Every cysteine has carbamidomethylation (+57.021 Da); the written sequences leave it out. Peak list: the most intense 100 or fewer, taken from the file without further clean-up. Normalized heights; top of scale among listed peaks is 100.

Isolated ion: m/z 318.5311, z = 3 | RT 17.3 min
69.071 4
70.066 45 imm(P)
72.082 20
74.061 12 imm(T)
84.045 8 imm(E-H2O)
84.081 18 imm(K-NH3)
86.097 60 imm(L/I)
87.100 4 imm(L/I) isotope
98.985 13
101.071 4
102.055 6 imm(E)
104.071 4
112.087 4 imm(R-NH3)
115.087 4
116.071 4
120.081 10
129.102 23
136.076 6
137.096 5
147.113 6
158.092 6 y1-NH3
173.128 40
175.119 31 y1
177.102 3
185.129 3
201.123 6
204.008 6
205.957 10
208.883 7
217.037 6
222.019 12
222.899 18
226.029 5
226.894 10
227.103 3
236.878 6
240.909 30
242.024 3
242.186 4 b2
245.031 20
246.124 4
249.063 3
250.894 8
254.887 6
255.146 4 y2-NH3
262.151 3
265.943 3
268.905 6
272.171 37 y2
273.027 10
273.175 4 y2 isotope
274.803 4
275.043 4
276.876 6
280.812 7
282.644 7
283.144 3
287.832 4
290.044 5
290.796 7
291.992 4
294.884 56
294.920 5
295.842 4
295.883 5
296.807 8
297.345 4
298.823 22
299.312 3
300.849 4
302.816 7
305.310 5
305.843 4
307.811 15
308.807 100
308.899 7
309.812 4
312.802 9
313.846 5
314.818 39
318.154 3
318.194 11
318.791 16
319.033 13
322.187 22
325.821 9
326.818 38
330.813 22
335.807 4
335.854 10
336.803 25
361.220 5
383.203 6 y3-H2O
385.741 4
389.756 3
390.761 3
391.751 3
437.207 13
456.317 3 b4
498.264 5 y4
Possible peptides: {"LKITPEPR": "moderate"}
Precursor neutral mass: 952.571 Da

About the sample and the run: The digestion used trypsin. Ions fragmented via HCD.